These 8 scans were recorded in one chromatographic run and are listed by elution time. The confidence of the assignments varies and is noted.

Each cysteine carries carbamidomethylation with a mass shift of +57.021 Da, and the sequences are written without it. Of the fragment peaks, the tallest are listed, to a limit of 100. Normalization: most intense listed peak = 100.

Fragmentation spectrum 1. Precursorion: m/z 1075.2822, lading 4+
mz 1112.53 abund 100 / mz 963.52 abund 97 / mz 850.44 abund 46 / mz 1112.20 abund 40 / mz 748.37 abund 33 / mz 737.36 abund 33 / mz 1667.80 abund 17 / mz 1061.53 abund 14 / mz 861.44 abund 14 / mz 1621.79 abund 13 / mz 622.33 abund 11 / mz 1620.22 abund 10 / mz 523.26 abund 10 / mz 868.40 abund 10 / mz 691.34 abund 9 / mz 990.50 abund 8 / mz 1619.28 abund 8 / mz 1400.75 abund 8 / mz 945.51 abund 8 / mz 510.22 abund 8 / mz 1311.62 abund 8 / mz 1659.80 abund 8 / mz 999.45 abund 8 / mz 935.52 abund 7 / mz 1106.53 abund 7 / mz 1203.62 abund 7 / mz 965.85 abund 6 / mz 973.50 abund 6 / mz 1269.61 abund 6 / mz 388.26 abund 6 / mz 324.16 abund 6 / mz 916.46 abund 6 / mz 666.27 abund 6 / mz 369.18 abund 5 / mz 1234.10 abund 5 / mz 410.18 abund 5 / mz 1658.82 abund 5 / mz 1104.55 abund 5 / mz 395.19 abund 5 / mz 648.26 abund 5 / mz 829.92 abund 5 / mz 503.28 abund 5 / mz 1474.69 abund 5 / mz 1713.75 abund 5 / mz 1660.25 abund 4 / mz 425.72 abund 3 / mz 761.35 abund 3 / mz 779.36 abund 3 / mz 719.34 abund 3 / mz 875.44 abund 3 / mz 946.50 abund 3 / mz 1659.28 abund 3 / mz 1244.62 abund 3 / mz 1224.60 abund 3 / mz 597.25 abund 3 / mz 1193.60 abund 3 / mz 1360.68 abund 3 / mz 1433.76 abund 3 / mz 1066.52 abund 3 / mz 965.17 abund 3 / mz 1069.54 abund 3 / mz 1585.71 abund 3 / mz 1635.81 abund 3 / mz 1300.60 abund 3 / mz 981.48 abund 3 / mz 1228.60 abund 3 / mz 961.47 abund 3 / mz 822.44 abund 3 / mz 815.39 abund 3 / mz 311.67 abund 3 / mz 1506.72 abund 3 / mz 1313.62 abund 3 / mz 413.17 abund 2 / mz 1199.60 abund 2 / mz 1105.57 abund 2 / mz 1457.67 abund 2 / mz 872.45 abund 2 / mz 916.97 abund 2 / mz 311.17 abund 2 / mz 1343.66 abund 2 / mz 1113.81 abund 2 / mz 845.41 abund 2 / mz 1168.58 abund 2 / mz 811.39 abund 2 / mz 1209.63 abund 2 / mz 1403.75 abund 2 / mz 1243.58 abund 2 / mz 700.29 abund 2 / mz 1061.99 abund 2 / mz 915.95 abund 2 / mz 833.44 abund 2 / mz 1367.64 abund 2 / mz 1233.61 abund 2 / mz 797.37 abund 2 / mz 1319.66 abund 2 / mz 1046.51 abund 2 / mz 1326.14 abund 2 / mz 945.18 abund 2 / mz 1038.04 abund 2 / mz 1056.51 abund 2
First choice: HSNALVDILPPEADSSIAMLTNEEKPNVSYAEIGGMDIQK at M+1
Reliability: 99%
Peak annotations:
311.17,internal-PNV
311.67,b6++
324.16,internal-PPE
369.18,b7++
388.26,y3
395.19,internal-PPEA
410.18,b4
413.17,internal-PEAD
425.72,b8++
503.28,y4
510.22,internal-PPEAD
523.26,b5
597.25,internal-PPEADS
622.33,b6
691.34,y6
719.34,b7-H2O
737.36,b7
748.37,y7
811.39,y15++
815.39,b16-NH3++
822.44,a8
850.44,b8
861.44,y8
875.44,y16++
935.52,a9
945.51,b9-H2O
946.50,b9-NH3
963.52,b9
981.48,b19++
990.50,y9
1038.04,b20++
1061.53,y10
1112.20,y31+++
1112.53,y31+++ M+1
1168.58,y21++
1224.60,y11
1234.10,y22++
1269.61,y23++
1311.62,y12
1326.14,y24++
1360.68,y25-H2O++
1506.72,y14-H2O
1619.28,y30++
1621.79,y15
1659.28,y31-NH3++
1667.80,y31++

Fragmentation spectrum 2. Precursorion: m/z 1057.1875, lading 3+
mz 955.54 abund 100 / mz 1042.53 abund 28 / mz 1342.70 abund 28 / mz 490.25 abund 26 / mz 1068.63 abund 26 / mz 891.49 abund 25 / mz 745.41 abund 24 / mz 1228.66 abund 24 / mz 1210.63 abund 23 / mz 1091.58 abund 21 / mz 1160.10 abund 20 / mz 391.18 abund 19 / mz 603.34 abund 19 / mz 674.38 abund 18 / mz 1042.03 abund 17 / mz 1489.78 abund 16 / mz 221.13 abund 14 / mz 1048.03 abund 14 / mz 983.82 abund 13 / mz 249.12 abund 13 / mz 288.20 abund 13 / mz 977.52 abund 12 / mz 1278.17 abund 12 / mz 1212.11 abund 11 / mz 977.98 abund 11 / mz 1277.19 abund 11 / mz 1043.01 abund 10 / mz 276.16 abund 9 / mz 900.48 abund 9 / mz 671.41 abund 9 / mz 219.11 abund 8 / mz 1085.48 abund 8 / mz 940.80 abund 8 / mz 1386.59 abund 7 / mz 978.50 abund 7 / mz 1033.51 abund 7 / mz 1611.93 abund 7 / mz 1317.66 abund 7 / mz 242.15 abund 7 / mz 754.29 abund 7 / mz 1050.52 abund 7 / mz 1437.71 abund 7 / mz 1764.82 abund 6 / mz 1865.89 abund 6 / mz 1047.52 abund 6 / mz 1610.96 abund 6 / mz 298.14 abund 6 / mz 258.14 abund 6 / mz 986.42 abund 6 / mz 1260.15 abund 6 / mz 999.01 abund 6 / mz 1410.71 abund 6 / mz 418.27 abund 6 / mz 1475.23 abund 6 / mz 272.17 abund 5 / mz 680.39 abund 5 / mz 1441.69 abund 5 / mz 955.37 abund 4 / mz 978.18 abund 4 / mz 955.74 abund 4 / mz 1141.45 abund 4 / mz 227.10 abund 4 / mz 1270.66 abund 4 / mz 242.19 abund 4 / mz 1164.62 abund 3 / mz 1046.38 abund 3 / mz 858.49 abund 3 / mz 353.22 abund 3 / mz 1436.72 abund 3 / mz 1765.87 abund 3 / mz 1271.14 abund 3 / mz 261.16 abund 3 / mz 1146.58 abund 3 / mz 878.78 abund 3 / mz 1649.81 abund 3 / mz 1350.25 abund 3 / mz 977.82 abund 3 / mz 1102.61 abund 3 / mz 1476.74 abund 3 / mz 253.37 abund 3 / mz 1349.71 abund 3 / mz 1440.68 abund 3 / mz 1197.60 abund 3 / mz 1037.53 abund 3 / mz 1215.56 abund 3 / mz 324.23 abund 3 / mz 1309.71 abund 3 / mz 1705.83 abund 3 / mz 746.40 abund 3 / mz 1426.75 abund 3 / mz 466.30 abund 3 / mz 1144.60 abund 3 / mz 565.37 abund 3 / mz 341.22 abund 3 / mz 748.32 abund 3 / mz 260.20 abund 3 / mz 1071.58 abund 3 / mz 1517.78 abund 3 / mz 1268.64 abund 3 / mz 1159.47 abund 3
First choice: AFEGEDVTHVEGDVNPVRDLEIISEELR at M+2
Reliability: 90%
Peak annotations:
219.11,b2
288.20,y2
746.40,y6
748.32,b7
891.49,y15++
940.80,y25+++
977.52,y17++
983.82,y26+++
986.42,b9
1033.51,y18-NH3++
1042.03,y18++
1042.53,y18++ M+1
1050.52,p-H2O+++
1085.48,b10
1091.58,y19++
1160.10,y20++
1210.63,y21++
1260.15,y22++
1317.66,y23++
1386.59,b13
1410.71,y25++
1440.68,b26++
1475.23,y26++

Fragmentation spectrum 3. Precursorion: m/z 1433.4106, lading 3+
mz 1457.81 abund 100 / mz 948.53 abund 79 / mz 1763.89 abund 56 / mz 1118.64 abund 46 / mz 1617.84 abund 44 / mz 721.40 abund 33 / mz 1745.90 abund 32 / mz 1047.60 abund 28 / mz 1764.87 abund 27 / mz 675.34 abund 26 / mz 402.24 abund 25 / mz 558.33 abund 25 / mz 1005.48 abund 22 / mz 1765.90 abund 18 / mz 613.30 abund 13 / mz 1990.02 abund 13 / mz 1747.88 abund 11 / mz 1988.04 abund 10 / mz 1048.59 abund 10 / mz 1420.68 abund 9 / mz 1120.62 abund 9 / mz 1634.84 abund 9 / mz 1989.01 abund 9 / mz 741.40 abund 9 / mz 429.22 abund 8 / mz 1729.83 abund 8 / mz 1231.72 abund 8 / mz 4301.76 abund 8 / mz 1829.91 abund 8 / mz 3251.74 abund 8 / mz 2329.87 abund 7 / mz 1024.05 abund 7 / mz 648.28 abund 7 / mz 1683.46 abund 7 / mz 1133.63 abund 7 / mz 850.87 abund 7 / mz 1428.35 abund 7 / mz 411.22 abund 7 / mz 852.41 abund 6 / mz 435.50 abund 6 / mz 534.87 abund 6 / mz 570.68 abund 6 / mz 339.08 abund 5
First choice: VLYACMLTAKPCLLEPVYSVEIQCPEIAVGGIYGVLNR at M+2
Reliability: 90%
Peak annotations:
402.24,y3
411.22,internal-PEIA
558.33,y5
613.30,internal-PCLLE
675.34,internal-PVYSVE
721.40,y6
948.53,y9
1005.48,b9-H2O
1047.60,y10
1118.64,y11
1231.72,y12
1457.81,y14
1617.84,y15
1634.84,b14
1745.90,y16
1763.89,b15
1988.04,y18

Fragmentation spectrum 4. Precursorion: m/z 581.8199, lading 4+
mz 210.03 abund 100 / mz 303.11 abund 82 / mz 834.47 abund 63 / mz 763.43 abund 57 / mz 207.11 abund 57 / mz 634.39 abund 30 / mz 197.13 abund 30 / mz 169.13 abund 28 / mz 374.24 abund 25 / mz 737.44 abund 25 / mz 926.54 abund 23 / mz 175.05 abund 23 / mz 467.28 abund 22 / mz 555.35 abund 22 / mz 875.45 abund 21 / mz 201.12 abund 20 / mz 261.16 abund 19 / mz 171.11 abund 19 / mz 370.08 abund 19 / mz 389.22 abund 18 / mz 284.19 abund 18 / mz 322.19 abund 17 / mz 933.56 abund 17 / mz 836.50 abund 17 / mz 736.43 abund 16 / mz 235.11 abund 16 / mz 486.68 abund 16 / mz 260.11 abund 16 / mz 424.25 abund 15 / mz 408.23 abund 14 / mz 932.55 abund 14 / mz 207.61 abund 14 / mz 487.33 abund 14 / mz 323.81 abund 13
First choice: VALITGITGQDGSYLAEFLLNK at M+1
Reliability: 90%
Peak annotations:
171.11,b2
261.16,y2
284.19,b3
374.24,y3
487.33,y4
555.35,b6
634.39,y5
763.43,y6
834.47,y7

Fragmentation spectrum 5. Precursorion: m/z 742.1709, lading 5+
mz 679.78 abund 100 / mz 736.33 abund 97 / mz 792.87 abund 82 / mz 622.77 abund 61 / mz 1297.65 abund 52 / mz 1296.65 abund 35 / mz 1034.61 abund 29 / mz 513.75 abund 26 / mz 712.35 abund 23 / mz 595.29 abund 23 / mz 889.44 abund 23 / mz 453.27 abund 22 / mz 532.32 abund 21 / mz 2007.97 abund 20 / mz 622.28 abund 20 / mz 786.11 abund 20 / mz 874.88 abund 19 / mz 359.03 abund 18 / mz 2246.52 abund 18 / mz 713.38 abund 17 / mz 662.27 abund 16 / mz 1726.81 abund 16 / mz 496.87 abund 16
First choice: AGSAVDAFIDHLVPLLESGDIIIDGGNSEYKDSMR at M+2
Reliability: 60%
Peak annotations:
453.27,internal-PLLE
622.28,y11++
622.77,y11++ M+1
679.78,y12++
736.33,y13++
792.87,y14++
1296.65,b13
1297.65,b13 M+1
2007.97,b20

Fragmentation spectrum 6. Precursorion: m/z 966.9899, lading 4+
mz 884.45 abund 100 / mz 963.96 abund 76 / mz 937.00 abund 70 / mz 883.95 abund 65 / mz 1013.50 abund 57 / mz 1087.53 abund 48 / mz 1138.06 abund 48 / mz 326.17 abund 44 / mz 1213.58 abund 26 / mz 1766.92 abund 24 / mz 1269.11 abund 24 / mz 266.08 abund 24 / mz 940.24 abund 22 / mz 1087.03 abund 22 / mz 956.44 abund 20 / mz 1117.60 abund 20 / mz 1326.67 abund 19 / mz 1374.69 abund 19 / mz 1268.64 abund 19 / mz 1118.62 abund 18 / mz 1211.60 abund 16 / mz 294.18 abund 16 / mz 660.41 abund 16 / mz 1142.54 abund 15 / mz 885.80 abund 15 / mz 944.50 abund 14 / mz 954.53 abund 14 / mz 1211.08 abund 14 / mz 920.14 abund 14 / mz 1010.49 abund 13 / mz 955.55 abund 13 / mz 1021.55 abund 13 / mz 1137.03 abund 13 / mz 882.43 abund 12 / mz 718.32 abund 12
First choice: GKYVVLFFYPLDFTFVCPTEIIAFSDRVDEFK at M+2
Reliability: 90%
Peak annotations:
294.18,y2
326.17,internal-PLD
660.41,b6
883.95,y15++
884.45,y15++ M+1
954.53,b8
963.96,y16++
1013.50,y17++
1087.03,y18++
1087.53,y18++ M+1
1117.60,b9
1142.54,y9
1211.08,y20++
1213.58,y10
1326.67,y11
1766.92,y15

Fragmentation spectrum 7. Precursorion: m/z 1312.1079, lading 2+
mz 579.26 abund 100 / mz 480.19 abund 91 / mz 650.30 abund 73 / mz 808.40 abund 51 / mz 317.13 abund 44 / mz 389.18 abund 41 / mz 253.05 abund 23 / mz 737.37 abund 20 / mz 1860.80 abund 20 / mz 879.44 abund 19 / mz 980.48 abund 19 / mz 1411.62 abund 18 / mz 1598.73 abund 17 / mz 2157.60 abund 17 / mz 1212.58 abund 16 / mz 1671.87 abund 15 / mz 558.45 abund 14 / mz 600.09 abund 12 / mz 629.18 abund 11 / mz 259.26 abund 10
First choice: [Carbamyl]-LCYVALDFEQEMTTAASSSSLEK
Reliability: 90%
Peak annotations:
317.13,b2
480.19,b3
579.26,b4
650.30,b5
737.37,y7
808.40,y8
879.44,y9
980.48,y10
1212.58,y12
1411.62,b11
1598.73,y15
1860.80,y17

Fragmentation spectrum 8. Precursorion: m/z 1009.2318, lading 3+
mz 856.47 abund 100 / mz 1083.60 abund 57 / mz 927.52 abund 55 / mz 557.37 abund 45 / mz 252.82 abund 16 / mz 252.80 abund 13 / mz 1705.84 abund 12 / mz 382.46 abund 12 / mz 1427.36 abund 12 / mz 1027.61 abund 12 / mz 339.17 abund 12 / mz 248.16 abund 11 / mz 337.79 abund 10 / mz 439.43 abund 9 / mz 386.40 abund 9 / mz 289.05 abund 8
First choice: GGVSTPVTLTAFVVVSLLEAGVAPSDPVITK at M+1
Reliability: 60%
Peak annotations:
248.16,y2
557.37,y5
856.47,y8
927.52,y9
1083.60,y11

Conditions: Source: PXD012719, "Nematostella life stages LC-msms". In terms of species, the sample is from Nematostella vectensis. The proteins had been digested by trypsin. Acquired on Q Exactive with HCD.